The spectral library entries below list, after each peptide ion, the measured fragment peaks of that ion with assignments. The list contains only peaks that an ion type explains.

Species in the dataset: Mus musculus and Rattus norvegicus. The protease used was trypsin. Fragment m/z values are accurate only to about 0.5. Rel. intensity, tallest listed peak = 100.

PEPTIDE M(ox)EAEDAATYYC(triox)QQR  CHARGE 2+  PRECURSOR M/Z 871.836
303.07 14 y2
431.26 5 y3
477.17 4 b4
582.21 23 y4
592.11 7 b5
645.23 7 b6-H2O
663.37 14 b6
716.30 10 b7-H2O
734.27 31 b7
735.39 8 b7 iso1
745.27 19 y5
817.32 6 b8-H2O
835.20 31 b8
908.43 44 y6
909.38 4 y6 iso1
980.44 13 b9-H2O
998.41 18 b9
1009.42 100 y7
1010.26 6 y7 iso1
1062.60 5 y8-H2O
1080.55 26 y8
1143.53 12 b10-H2O
1151.58 14 y9
1161.60 23 b10
1266.63 10 y10
Assignment confidence: very likely